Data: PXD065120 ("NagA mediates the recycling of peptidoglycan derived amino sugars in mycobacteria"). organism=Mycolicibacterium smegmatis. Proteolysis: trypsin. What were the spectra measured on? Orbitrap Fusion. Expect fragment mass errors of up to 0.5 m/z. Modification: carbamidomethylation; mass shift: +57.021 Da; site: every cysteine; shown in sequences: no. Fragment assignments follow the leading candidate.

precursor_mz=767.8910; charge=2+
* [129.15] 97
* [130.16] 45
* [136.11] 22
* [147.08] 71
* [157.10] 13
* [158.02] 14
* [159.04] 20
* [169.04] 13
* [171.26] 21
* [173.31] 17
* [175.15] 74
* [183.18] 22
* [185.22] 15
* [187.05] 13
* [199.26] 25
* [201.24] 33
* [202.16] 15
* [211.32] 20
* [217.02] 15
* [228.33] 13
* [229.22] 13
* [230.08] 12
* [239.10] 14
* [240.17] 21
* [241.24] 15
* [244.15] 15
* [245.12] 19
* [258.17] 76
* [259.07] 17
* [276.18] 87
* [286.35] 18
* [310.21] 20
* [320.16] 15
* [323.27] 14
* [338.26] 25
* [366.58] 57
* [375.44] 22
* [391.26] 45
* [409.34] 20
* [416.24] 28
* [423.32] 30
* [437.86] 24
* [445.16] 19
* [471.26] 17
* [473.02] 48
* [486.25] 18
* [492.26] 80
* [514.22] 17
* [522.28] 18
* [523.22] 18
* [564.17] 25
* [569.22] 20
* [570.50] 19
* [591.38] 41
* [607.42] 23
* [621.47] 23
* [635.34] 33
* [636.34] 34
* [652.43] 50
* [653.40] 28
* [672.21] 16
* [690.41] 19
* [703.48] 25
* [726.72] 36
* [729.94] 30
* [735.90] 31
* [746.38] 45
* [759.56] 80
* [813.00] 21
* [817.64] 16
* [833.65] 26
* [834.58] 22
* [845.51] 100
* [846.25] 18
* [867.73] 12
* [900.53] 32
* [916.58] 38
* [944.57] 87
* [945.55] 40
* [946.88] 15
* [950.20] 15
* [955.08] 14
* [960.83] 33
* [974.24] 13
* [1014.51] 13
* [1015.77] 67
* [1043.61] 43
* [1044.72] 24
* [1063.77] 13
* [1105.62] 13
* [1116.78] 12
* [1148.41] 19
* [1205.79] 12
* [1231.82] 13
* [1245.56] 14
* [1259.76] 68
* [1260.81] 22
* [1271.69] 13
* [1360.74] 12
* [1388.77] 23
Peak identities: y1-H2O 129.15 | y1 147.08 | y2 276.18 | b2 320.16 | y3 391.26 | b7^2+ 423.32 | b8^2+ 473.02 | y4 492.26 | y5 591.38 | a5 607.42 | b5 635.34 | y6 690.41 | b7 845.51 | y8 900.53 | b8 944.57 | b8 M+1 945.55 | b9 1043.61 | b9 M+1 1044.72 | b11 1259.76 | b11 M+1 1260.81 | a12 1360.74 | b12 1388.77
Candidate: YRDEAPIVVTDEK (0.99)
Modified residues: none; Theoretical neutral mass: 1533.7675 Da; Precursor error: -0.0 ppm; Matched intensity: 36%; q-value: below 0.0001; From protein: Amidohydrolase (MSMEI_6371, I7GB20); Measured neutral mass: 1533.767 Da